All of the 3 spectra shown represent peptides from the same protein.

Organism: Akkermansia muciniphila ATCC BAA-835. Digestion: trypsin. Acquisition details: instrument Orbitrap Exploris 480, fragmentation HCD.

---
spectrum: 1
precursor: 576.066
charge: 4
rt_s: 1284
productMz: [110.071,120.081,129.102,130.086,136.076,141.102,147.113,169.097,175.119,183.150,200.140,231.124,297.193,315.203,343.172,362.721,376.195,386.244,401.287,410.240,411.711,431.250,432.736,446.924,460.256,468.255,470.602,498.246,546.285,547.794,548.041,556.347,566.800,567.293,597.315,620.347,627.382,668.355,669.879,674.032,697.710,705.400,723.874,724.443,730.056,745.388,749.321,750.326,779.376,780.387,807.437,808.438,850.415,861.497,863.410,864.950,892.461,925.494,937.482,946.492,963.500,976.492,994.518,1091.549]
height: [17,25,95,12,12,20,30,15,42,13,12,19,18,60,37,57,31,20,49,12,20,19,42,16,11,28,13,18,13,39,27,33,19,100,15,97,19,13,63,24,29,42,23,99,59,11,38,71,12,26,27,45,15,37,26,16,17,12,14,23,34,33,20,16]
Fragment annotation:
* 110.071 = imm(H)
* 120.081 = imm(F)
* 129.102 = y(1)-18
* 130.086 = y(1)-17
* 136.076 = imm(Y)
* 141.102 = internal PA-28
* 147.113 = y(1)
* 169.097 = internal PA
* 183.150 = a(2)
* 200.140 = y(2)-18
* 297.193 = y(3)-18
* 315.203 = y(3)
* 362.721 = y(8)^2+
* 386.244 = y(4)
* 410.240 = internal PAAVA
* 431.250 = y(9)^2+
* 446.924 = y(13)^3+
* 460.256 = internal PAKY
* 470.602 = y(14)^3+
* 547.794 = y(21)^4+
* 548.041 = y(21)^4+ iso1
* 556.347 = y(6)
* 620.347 = y(12)^2+
* 627.382 = y(7)
* 669.879 = y(13)^2+
* 674.032 = y(19)^3+
* 697.710 = y(20)^3+
* 705.400 = y(14)^2+
* 724.443 = y(8)
* 730.056 = y(21)^3+
* 745.388 = b(7)
* 807.437 = y(16)^2+
* 861.497 = y(9)
* 864.950 = y(17)^2+
* 892.461 = b(8)
* 937.482 = y(18)-18^2+
* 946.492 = y(18)^2+
* 963.500 = b(9)
Best candidate: LPAKYDGFAVSYKHPAAVAPAK (confident, 99%)

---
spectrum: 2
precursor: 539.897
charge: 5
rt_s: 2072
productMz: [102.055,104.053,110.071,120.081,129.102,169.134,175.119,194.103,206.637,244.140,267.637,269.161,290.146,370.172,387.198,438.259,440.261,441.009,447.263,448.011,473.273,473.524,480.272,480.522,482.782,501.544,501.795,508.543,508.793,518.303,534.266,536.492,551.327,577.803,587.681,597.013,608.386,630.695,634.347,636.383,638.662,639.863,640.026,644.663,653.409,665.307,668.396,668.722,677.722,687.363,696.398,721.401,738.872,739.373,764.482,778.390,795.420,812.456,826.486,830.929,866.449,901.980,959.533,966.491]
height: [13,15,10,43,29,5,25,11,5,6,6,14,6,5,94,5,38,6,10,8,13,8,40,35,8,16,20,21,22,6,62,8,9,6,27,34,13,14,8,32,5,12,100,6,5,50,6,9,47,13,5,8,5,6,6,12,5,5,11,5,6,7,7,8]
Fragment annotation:
* 102.055 = imm(E)
* 104.053 = imm(M)
* 110.071 = imm(H)
* 120.081 = imm(F)
* 175.119 = y(1)
* 194.103 = y(3)^2+
* 244.140 = b(2)
* 267.637 = y(4)^2+
* 269.161 = b(5)^2+
* 290.146 = y(2)
* 370.172 = y(3)-17
* 387.198 = y(3)
* 438.259 = b(8)-18^2+
* 440.261 = b(4)
* 447.263 = b(8)^2+
* 482.782 = b(9)^2+
* 518.303 = b(10)^2+
* 534.266 = y(4)
* 536.492 = prec-17^5+
* 551.327 = b(15)^3+
* 597.013 = b(16)^3+
* 608.386 = a(6)
* 636.383 = b(6)
* 640.026 = b(17)^3+
* 644.663 = y(16)^3+
* 665.307 = y(5)
* 677.722 = b(18)^3+
* 687.363 = y(17)^3+
* 721.401 = b(19)^3+
* 738.872 = y(11)^2+
* 739.373 = y(11)^2+ iso1
* 764.482 = b(7)
* 778.390 = y(6)
* 795.420 = y(12)^2+
* 826.486 = b(15)^2+
* 830.929 = y(13)^2+
* 866.449 = y(14)^2+
* 901.980 = y(15)^2+
* 959.533 = b(17)^2+
* 966.491 = y(16)^2+
Best candidate: SRPVPVKEAAALYRLHELMFPDR (confident, 99%)

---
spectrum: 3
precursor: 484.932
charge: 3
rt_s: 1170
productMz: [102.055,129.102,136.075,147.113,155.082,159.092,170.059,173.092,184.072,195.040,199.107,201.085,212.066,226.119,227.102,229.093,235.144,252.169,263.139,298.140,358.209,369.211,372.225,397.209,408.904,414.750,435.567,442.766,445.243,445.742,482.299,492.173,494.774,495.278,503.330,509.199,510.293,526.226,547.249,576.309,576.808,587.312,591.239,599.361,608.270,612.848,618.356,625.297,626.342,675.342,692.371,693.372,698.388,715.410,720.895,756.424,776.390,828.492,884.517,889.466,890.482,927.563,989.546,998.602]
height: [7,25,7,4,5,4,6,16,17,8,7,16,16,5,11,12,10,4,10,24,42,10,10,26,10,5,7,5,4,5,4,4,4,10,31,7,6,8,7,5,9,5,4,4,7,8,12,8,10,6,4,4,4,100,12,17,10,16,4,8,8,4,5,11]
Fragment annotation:
* 102.055 = imm(E)
* 129.102 = y(1)-18
* 147.113 = y(1)
* 173.092 = internal EA-28
* 199.107 = internal PE-28
* 201.085 = internal EA
* 212.066 = b(2)-17
* 227.102 = internal PE
* 229.093 = b(2)
* 252.169 = y(4)^2+
* 298.140 = internal PEA
* 358.209 = y(6)^2+
* 397.209 = internal PEAV
* 408.904 = y(11)^3+
* 414.750 = y(7)^2+
* 503.330 = y(4)
* 509.199 = b(5)-17
* 510.293 = internal PEAVI
* 526.226 = b(5)
* 608.270 = b(6)-17
* 612.848 = y(11)^2+
* 618.356 = y(5)
* 625.297 = b(6)
* 698.388 = y(6)-17
* 715.410 = y(6)
* 828.492 = y(7)
* 927.563 = y(8)
* 998.602 = y(9)
Best candidate: NNPEAVIPDSRLK (confident, 99%)

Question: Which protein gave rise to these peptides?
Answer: Tetratricopeptide repeat protein (Amuc_0543, B2UP11).

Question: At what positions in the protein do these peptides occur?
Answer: NNPEAVIPDSRLK (269-281), SRPVPVKEAAALYRLHELMFPDR (282-304), LPAKYDGFAVSYKHPAAVAPAK (306-327).

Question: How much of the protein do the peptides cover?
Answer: Coverage = 58/340 residues = 17%.